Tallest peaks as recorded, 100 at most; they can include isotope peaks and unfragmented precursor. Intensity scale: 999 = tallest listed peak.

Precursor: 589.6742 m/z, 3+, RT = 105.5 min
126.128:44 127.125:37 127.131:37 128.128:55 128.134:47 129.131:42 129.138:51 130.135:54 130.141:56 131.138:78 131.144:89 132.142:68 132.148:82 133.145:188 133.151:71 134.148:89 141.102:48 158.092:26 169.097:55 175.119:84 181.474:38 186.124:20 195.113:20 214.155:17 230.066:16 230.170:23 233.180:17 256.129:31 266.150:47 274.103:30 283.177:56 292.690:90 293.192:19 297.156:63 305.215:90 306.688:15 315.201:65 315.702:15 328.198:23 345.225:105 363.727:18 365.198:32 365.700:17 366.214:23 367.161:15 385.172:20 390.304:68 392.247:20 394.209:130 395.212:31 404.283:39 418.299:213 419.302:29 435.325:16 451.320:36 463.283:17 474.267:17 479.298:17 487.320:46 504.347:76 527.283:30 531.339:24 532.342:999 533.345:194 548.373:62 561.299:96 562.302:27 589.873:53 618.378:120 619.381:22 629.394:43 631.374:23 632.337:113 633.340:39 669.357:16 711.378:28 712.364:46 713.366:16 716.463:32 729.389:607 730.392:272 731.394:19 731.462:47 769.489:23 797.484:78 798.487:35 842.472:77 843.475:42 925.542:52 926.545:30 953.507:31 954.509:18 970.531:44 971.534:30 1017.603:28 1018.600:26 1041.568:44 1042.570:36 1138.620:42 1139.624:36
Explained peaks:
175.119	y1
345.225	y3
474.267	y4
561.299	y5
632.337	y6
729.389	y7
365.198	y7^2
842.472	y8
970.531	y9
1041.568	y10
1138.620	y11
418.299	b1
532.342	b2
629.394	b3
797.484	b5
925.542	b6
158.092	y1-NH3
328.198	y3-NH3
711.378	y7-H2O
712.364	y7-NH3
953.507	y9-NH3
390.304	a1
504.347	a2
769.489	a5
141.102	int PA-CO
169.097	int PA
195.113	int PP
256.129	int PAS
266.150	int PPA
274.103	int SEG
297.156	int PAQ
385.172	int PASE
394.209	int PPAQ
305.215	whole tag
126.128	tag reporter
127.125	tag reporter
127.131	tag reporter
128.128	tag reporter
128.134	tag reporter
129.131	tag reporter
129.138	tag reporter
130.135	tag reporter
130.141	tag reporter
131.138	tag reporter
131.144	tag reporter
132.142	tag reporter
132.148	tag reporter
133.145	tag reporter
133.151	tag reporter
134.148	tag reporter
365.700	y7^2 13C
395.212	int PPAQ 13C
419.302	b1 13C
533.345	b2 13C
562.302	y5 13C
633.340	y6 13C
713.366	y7-NH3 13C
730.392	y7 13C
731.394	y7 13C2
798.487	b5 13C
843.475	y8 13C
926.545	b6 13C
954.509	y9-NH3 13C
971.534	y9 13C
1042.570	y10 13C
1139.624	y11 13C
Sequence: [+304.2071]-LNPPAQLPASEGLR (0.99)
Chemical formula: C72[13C]7H132N20[15N]2O23
Theoretical neutral mass: 1766.0011 Da
Protein's organism: Mus musculus
Order taken from the database: G12-L13

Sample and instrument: The study's record names Homo sapiens and Mus musculus. The sample: run type: fraction series; material: hippocampus; tmt channels: wild type and Crbn knockout mice (4 each); fraction: 10. The peptides come from proteins digested with trypsin. Fragment spectra were generated by HCD and measured on Orbitrap Eclipse.